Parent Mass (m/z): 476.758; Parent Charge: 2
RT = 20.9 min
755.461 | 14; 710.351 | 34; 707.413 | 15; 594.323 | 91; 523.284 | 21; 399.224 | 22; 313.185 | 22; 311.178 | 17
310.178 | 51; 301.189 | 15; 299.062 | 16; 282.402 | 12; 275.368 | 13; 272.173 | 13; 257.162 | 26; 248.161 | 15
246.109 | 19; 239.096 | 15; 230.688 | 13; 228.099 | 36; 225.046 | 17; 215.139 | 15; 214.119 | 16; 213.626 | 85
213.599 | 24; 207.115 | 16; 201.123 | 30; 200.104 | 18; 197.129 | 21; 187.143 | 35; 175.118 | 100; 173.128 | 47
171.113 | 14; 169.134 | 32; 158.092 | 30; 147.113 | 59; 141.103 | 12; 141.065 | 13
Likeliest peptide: SGTIAGGVYK
Conf.: 0.99
Elemental formula: C42H69N11O14
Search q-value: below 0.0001
Measured neutral mass: 951.501 Da
Interpreted peaks:
- 147.113: y1
- 214.119: internal-GGV
- 228.099: b3-H2O
- 246.109: b3
- 310.178: y2
- 523.284: y5
- 594.323: y6
- 707.413: y7

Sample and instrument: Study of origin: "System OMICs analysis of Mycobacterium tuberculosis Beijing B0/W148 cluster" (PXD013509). Biological source: Mycobacterium tuberculosis. Conditions of this sample: material: cells; medium: Middlebrook 7H9 with OADC; extract: whole-cell lysate, in-gel trypsin digest. Proteolysis: trypsin. Acquisition was done on Q Exactive.